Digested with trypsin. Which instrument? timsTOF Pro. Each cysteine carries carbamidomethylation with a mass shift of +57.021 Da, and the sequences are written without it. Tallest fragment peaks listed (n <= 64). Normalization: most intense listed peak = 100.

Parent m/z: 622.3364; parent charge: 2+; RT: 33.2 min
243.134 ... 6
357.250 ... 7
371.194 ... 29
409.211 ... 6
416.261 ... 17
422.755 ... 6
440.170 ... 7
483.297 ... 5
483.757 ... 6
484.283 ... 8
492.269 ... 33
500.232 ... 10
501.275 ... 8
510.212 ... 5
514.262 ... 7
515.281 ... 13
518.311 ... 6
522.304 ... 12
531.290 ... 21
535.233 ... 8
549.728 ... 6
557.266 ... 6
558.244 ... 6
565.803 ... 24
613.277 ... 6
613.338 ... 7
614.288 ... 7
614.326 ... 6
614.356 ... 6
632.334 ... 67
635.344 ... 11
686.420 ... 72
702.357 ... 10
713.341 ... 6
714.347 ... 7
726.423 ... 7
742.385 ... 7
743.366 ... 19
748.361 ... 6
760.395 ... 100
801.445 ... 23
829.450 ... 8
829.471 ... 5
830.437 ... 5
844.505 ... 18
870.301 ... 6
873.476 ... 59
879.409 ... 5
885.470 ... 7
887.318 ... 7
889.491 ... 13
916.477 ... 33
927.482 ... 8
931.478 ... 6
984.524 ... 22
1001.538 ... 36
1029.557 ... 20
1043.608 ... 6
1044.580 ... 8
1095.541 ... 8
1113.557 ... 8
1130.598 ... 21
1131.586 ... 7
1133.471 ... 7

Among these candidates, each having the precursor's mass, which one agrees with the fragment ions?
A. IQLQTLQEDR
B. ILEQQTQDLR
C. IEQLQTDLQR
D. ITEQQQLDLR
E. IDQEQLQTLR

Final answer: C, IEQLQTDLQR. Matching b and y ions: 3 for A, 6 for B, 12 for C, 2 for D and 3 for E.

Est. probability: 0.95
Annotated peaks:
b2 243.13
b3 371.19
y3 416.26
b4 484.28
y8-H2O^2+ 492.27
y8^2+ 501.28
y4-NH3 514.26
y4 531.29
y9^2+ 565.80
p-H2O^2+ 613.34
y5-H2O 614.33
y5 632.33
y6-H2O 742.39
y6-NH3 743.37
y6 760.40
y7 873.48
y8-NH3 984.52
y8 1001.54
y9-NH3 1113.56
y9 1130.60